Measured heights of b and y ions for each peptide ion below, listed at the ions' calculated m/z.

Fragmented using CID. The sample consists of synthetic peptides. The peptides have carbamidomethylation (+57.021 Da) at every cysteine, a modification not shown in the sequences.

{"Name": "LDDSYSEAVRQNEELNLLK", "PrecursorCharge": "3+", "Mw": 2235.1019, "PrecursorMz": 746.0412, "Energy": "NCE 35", "mz_values": [229.118, 244.166, 260.197, 344.145, 365.229, 373.281, 431.177, 487.324, 568.765, 594.241, 600.408, 628.852, 632.794, 678.386, 681.273, 689.815, 713.904, 729.451, 754.337, 810.315, 818.858, 821.942, 858.493, 875.400, 881.352, 903.473, 932.421, 946.989, 972.536, 980.421, 988.963, 1004.503, 1062.016, 1100.595, 1136.522, 1256.696, 1264.580, 1378.623, 1636.708], "intensity_values": [4, 3, 2, 7, 1, 3, 5, 7, 5, 5, 14, 25, 9, 20, 3, 10, 19, 31, 1, 6, 3, 81, 10, 5, 3, 51, 5, 37, 5, 14, 8, 100, 36, 3, 3, 1, 2, 1, 1], "assignment": ["b2", "y4++", "y2", "b3", "y6++", "y3", "b4", "y4", "b10++", "b5", "y5", "y10++", "b11++", "y11++", "b6", "b12++", "y12++", "y6", "b13++", "b7", "b14++", "y14++", "y7", "b15++", "b8", "y15++", "b16++", "y16++", "y8", "b9", "b17++", "y17++", "y18++", "y9", "b10", "y10", "b11", "b12", "b14"]}

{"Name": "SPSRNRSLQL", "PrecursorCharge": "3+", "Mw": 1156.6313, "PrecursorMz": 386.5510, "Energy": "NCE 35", "mz_values": [132.102, 185.092, 214.616, 260.160, 271.638, 308.692, 349.688, 365.714, 373.245, 393.204, 428.225, 449.746, 460.277, 487.281, 513.776, 535.807, 542.268, 616.378, 698.369, 730.421, 785.401, 898.485], "intensity_values": [8, 2, 1, 1, 1, 1, 1, 9, 1, 1, 1, 10, 1, 4, 100, 1, 1, 1, 1, 1, 1, 1], "assignment": ["y1", "b2", "b4++", "y2", "b5++", "y5++", "b6++", "y6++", "y3", "b7++", "b4", "b8++", "y4", "y8++", "b9++", "y9++", "b5", "y5", "b6", "y6", "b7", "b8"]}

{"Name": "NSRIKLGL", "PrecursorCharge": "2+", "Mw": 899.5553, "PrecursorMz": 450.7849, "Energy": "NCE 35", "mz_values": [132.102, 189.123, 202.082, 236.137, 272.197, 300.185, 302.207, 350.247, 356.727, 358.183, 385.238, 430.302, 471.267, 543.386, 599.362, 699.488, 712.446, 769.468, 786.520], "intensity_values": [3, 28, 3, 1, 1, 3, 15, 4, 100, 19, 43, 14, 15, 11, 95, 6, 38, 7, 3], "assignment": ["y1", "y2", "b2", "b4++", "y5++", "b5++", "y3", "y6++", "b6++", "b3", "b7++", "y4", "b4", "y5", "b5", "y6", "b6", "b7", "y7"]}

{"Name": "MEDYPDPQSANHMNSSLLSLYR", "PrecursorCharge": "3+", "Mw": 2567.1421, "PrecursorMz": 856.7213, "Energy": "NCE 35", "mz_values": [261.090, 326.195, 338.182, 376.117, 382.737, 426.253, 451.266, 538.298, 539.181, 592.311, 636.233, 651.382, 660.840, 693.275, 717.862, 751.260, 753.380, 758.795, 764.466, 796.896, 815.817, 848.313, 851.499, 859.333, 860.925, 909.452, 938.531, 959.391, 966.965, 976.372, 1015.933, 1052.573, 1063.404, 1097.023, 1115.991, 1134.441, 1154.537, 1183.614, 1197.522, 1219.058, 1248.484, 1320.673, 1385.543, 1434.716, 1505.753, 1592.785, 1630.626, 1720.844, 1817.896], "intensity_values": [1, 1, 1, 9, 1, 1, 1, 1, 6, 1, 1, 1, 1, 1, 2, 2, 2, 1, 1, 4, 1, 1, 1, 1, 1, 29, 1, 1, 2, 1, 100, 1, 1, 12, 1, 1, 26, 1, 1, 3, 1, 1, 1, 1, 1, 1, 1, 1, 1], "assignment": ["b2", "y5++", "y2", "b3", "y6++", "y7++", "y3", "y4", "b4", "y10++", "b5", "y5", "y11++", "b12++", "y12++", "b6", "y13++", "b13++", "y6", "y14++", "b14++", "b7", "y7", "b15++", "y15++", "y16++", "y8", "b17++", "y17++", "b8", "b18++", "y9", "b9", "y19++", "b20++", "b10", "y20++", "y10", "b21++", "y21++", "b11", "y11", "b12", "y12", "y13", "y14", "b14", "y15", "y16"]}

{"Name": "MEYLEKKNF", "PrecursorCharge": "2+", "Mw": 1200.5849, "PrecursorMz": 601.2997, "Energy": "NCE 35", "mz_values": [261.090, 280.129, 333.184, 389.727, 397.691, 408.224, 424.154, 461.739, 471.258, 518.760, 535.779, 536.319, 537.238, 665.362, 666.280, 778.446, 794.375, 922.470, 941.509, 1036.513, 1070.552], "intensity_values": [35, 9, 1, 3, 3, 12, 30, 9, 100, 51, 14, 42, 14, 26, 18, 27, 6, 23, 40, 1, 5], "assignment": ["b2", "y2", "y5++", "y6++", "b6++", "y3", "b3", "b7++", "y7++", "b8++", "y8++", "y4", "b4", "y5", "b5", "y6", "b6", "b7", "y7", "b8", "y8"]}

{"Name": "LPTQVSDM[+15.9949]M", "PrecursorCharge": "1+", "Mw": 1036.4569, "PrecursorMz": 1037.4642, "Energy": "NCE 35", "mz_values": [297.094, 412.121, 440.250, 499.153, 539.319, 598.221, 626.351, 726.280, 741.378, 827.327, 888.413, 924.380], "intensity_values": [3, 8, 27, 10, 71, 22, 20, 18, 100, 14, 45, 24], "assignment": ["y2", "y3", "b4", "y4", "b5", "y5", "b6", "y6", "b7", "y7", "b8", "y8"]}

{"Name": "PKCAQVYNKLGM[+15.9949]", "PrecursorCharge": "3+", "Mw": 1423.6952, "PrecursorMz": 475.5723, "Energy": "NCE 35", "mz_values": [166.053, 223.075, 226.155, 229.115, 289.652, 293.144, 336.159, 342.679, 371.184, 386.186, 420.718, 424.210, 457.223, 464.254, 481.232, 520.266, 545.279, 578.297, 585.281, 600.281, 601.821, 630.332, 664.328, 684.350, 741.360, 840.428, 847.413, 961.456, 968.487, 1039.524], "intensity_values": [15, 6, 4, 1, 2, 5, 9, 36, 35, 3, 11, 20, 17, 26, 1, 1, 8, 100, 17, 5, 12, 27, 13, 23, 89, 19, 3, 1, 1, 1], "assignment": ["y1", "y2", "b2", "b4++", "y5++", "b5++", "y3", "b6++", "y6++", "b3", "y7++", "b7++", "b4", "y4", "b8++", "y9++", "b9++", "y5", "b5", "y10++", "b10++", "b11++", "y11++", "b6", "y6", "y7", "b7", "b8", "y8", "y9"]}

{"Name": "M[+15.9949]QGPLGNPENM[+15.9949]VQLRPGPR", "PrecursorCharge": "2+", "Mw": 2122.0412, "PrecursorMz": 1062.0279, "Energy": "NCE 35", "mz_values": [426.246, 430.175, 543.260, 582.347, 592.322, 600.281, 656.843, 695.431, 705.370, 714.324, 762.391, 811.377, 823.490, 922.558, 924.481, 926.446, 940.419, 974.972, 988.510, 1054.462, 1183.636, 1201.498, 1300.566, 1312.679, 1409.732, 1428.625, 1523.775, 1541.709, 1697.810, 1851.884, 1948.937], "intensity_values": [90, 2, 5, 6, 8, 7, 2, 10, 22, 18, 13, 2, 14, 22, 99, 14, 77, 13, 21, 100, 74, 4, 11, 4, 40, 8, 7, 5, 67, 6, 7], "assignment": ["y4", "b4", "b5", "y5", "y10++", "b6", "y11++", "y6", "y12++", "b7", "y13++", "b8", "y7", "y8", "y17++", "b17++", "b9", "b18++", "y18++", "b10", "y10", "b11", "b12", "y11", "y12", "b13", "y13", "b14", "b15", "b17", "b18"]}

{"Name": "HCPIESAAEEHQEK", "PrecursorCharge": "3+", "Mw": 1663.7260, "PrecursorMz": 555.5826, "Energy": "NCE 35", "mz_values": [198.078, 271.140, 276.155, 298.097, 319.142, 335.661, 362.658, 395.150, 398.176, 400.183, 404.214, 433.695, 435.701, 471.220, 498.216, 508.234, 514.736, 541.273, 579.257, 631.267, 635.799, 637.276, 670.315, 684.326, 695.296, 724.308, 759.818, 764.341, 795.345, 799.358, 866.383, 870.395, 941.432, 995.425, 1028.464], "intensity_values": [1, 3, 2, 20, 1, 1, 7, 2, 2, 1, 3, 6, 9, 6, 21, 9, 12, 16, 3, 5, 3, 6, 10, 100, 4, 16, 12, 34, 9, 11, 6, 10, 2, 8, 3], "assignment": ["b3++", "y4++", "y2", "b2", "b5++", "y5++", "b6++", "b3", "b7++", "y6++", "y3", "b8++", "y7++", "y8++", "b9++", "b4", "y9++", "y4", "y10++", "b11++", "y11++", "b5", "y5", "y12++", "b12++", "b6", "b13++", "y13++", "b7", "y6", "b8", "y7", "y8", "b9", "y9"]}

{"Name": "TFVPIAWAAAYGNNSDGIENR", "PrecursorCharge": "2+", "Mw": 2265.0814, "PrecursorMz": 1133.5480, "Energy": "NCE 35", "mz_values": [348.192, 418.204, 445.245, 531.289, 538.242, 558.329, 588.310, 629.366, 655.292, 703.337, 726.329, 790.369, 815.445, 819.369, 886.482, 904.412, 911.429, 957.519, 959.956, 1009.490, 1018.455, 1028.556, 1075.476, 1083.024, 1191.620, 1238.540, 1248.641, 1309.577, 1362.684, 1380.614, 1451.651, 1476.727, 1563.759, 1637.730, 1678.786, 1708.767, 1821.851, 1848.891, 1918.904, 1977.934], "intensity_values": [1, 14, 1, 4, 1, 3, 16, 6, 1, 8, 1, 11, 10, 3, 16, 16, 6, 13, 76, 22, 20, 24, 100, 2, 28, 73, 7, 40, 9, 43, 38, 7, 4, 23, 7, 12, 1, 14, 7, 5], "assignment": ["b3", "y3", "b4", "y4", "y10++", "b5", "y5", "b6", "y12++", "y6", "y14++", "y7", "b7", "y15++", "b8", "y8", "y17++", "b9", "y18++", "y19++", "y9", "b10", "y10", "y20++", "b11", "y11", "b12", "y12", "b13", "y13", "y14", "b14", "b15", "y15", "b16", "y16", "y17", "b18", "y18", "b19"]}

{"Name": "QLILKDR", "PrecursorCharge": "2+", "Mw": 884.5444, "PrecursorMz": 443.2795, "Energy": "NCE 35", "mz_values": [175.119, 242.150, 266.166, 290.146, 322.708, 355.234, 356.224, 379.250, 418.241, 468.318, 531.325, 596.413, 644.409, 711.440, 757.493], "intensity_values": [39, 27, 2, 18, 15, 30, 9, 12, 33, 5, 60, 3, 100, 19, 15], "assignment": ["y1", "b2", "y4++", "y2", "y5++", "b3", "b6++", "y6++", "y3", "b4", "y4", "b5", "y5", "b6", "y6"]}

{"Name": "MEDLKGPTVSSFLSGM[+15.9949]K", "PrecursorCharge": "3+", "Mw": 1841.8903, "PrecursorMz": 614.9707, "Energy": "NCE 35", "mz_values": [219.604, 261.090, 276.147, 294.148, 309.152, 349.681, 351.170, 376.117, 386.189, 393.197, 436.713, 438.202, 486.247, 489.201, 529.763, 536.771, 551.286, 573.279, 585.297, 617.296, 646.813, 674.318, 677.855, 698.354, 703.355, 734.397, 746.871, 771.371, 775.382, 785.386, 791.911, 848.900, 856.432, 872.418, 971.487, 1058.519, 1072.534, 1145.551, 1169.587, 1226.609, 1292.619, 1354.703], "intensity_values": [1, 12, 3, 3, 1, 2, 11, 8, 2, 3, 15, 39, 22, 13, 12, 4, 46, 29, 17, 1, 10, 4, 14, 33, 25, 20, 13, 10, 13, 41, 100, 15, 55, 48, 19, 4, 2, 2, 1, 1, 1, 1], "assignment": ["y4++", "b2", "y5++", "y2", "b5++", "y6++", "y3", "b3", "b7++", "y7++", "y8++", "y4", "y9++", "b4", "b10++", "y10++", "y5", "b11++", "y11++", "b5", "b12++", "b6", "y13++", "y6", "b13++", "y14++", "b14++", "b7", "b15++", "y7", "y15++", "b16++", "y16++", "y8", "y9", "b10", "y10", "b11", "y11", "y12", "b12", "y13"]}

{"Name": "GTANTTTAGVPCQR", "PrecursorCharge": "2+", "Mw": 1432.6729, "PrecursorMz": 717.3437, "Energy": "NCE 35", "mz_values": [230.114, 303.178, 344.156, 394.198, 445.204, 463.208, 495.245, 546.252, 560.261, 602.791, 638.309, 647.299, 659.329, 775.358, 787.388, 874.427, 888.436, 971.479, 989.483, 1090.531, 1131.510, 1204.574, 1259.568], "intensity_values": [1, 1, 1, 1, 1, 1, 1, 2, 100, 4, 5, 1, 7, 2, 10, 33, 8, 2, 8, 3, 1, 1, 1], "assignment": ["b3", "y2", "b4", "y7++", "b5", "y3", "y9++", "b6", "y4", "y11++", "y12++", "b7", "y5", "b9", "y7", "b10", "y8", "b11", "y9", "y10", "b12", "y11", "b13"]}

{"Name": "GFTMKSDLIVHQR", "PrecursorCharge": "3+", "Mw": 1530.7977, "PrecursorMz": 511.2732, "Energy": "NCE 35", "mz_values": [175.119, 205.097, 220.622, 270.156, 303.178, 306.145, 383.240, 384.173, 437.185, 440.236, 484.270, 497.257, 539.305, 546.792, 548.317, 565.280, 613.837, 615.321, 652.312, 652.389, 664.361, 679.350, 765.473, 767.339, 880.423, 880.500, 967.532, 993.507, 1092.576], "intensity_values": [5, 7, 18, 32, 27, 13, 49, 7, 9, 94, 35, 23, 100, 3, 24, 1, 47, 21, 20, 20, 77, 9, 8, 20, 48, 48, 3, 23, 5], "assignment": ["y1", "b2", "y3++", "y4++", "y2", "b3", "y6++", "b7++", "b4", "y3", "y8++", "b9++", "y4", "b10++", "y9++", "b5", "y10++", "b11++", "b6", "y5", "y11++", "b12++", "y6", "b7", "b8", "y7", "y8", "b9", "b10"]}